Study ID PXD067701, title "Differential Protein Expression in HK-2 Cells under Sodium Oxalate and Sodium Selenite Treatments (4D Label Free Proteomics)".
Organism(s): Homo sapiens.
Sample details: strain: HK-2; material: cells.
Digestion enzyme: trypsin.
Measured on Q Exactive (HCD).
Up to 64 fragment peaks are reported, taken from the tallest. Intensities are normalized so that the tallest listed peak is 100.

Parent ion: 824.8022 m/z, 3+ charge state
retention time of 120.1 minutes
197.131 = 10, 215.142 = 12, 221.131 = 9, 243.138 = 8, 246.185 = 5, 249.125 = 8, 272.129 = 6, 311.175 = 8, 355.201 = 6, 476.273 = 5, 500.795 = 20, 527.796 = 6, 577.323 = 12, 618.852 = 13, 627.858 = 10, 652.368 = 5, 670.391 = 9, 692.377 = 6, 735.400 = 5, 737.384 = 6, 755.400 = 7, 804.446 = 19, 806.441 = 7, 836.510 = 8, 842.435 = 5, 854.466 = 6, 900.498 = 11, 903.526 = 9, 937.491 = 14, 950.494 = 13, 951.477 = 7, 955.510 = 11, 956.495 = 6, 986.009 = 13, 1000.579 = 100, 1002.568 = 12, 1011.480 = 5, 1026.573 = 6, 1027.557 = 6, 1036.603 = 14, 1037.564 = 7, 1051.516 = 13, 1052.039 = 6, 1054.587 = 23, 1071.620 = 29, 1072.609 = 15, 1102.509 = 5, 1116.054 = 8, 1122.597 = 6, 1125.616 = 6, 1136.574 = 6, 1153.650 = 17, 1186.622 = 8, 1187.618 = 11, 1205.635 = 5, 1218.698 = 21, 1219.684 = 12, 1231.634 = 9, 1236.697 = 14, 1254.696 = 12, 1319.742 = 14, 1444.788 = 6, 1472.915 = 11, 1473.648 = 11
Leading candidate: ETGILRPGMVVTFAPVNITTEVK
Estimated confidence: almost certain
Could also be: none
Modified residues: none
Cleavages seen: 13 of 22
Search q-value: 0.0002
Source protein: Elongation factor 1-alpha 2 (EEF1A2, Q05639)
Measured neutral mass: 2471.385 Da
Specificity: one end was not made by the enzyme
Peak assignments:
- 197.131: internal PV
- 215.142: internal IT
- 221.131: internal TF-CO
- 246.185: y_2
- 249.125: internal TF
- 311.175: internal PVN
- 476.273: y_4
- 500.795: y_9^2
- 527.796: b_10^2
- 577.323: y_5
- 618.852: b_12-H2O^2
- 627.858: b_12^2
- 670.391: b_6
- 692.377: b_13-H2O^2
- 804.446: y_7
- 903.526: y_8
- 937.491: b_9-H2O
- 955.510: b_9
- 1000.579: y_9
- 1036.603: y_19^2
- 1037.564: b_10-NH3
- 1054.587: b_10
- 1071.620: y_10
- 1153.650: b_11
- 1218.698: y_11
- 1236.697: b_12-H2O
- 1254.696: b_12
- 1319.742: y_12